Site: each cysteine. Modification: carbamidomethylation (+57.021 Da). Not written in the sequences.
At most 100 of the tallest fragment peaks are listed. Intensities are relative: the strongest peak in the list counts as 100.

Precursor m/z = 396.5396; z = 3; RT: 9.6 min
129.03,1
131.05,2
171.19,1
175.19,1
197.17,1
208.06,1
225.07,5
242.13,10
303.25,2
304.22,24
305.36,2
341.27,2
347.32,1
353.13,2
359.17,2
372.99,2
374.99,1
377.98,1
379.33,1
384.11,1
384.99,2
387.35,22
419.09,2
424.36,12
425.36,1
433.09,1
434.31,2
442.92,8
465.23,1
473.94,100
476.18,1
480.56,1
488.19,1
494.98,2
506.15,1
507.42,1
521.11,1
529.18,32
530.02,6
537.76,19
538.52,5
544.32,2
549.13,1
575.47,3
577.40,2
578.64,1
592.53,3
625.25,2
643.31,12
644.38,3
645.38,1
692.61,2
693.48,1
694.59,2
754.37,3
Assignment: IQVGNEKDER [very high]
Elemental formula: C48H82N16O19
Monoisotopic mass: 1186.5942 Da
Error: +2.3 ppm
Share of listed intensity explained: 55%
Cleavages seen: 4 of 9
Stretches of unproven order: G4-D8, E9-R10
Assignments:
473.94,y8++
304.22,y2+
537.76,y9++
424.36,y7++
242.13,b2+
442.92,b8++
225.07,b2-NH3+

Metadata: The study's record names Acetobacterium wieringae and Anaerotignum neopropionicum DSM 3847. The sample: strain: Acetobacterium wieringae strain JM + Anaerotignum neopropionicum DSM 3847; material: cell pellet; treatment: carbon monoxide with 20 mM acetate; medium: basal medium with 1 mM formate, 0.1 g/L yeast extract, 20 mM acetate, CO/N2/CO2 (50:30:20) headspace; time: day 4; extract: SDS lysate, in-gel trypsin digest; fraction: gel slice 2. Peptides were produced with trypsin as the protease. Spectra were acquired by CID fragmentation; the instrument was LTQ Orbitrap. Fragment masses are of low resolution, good to about 0.5 m/z.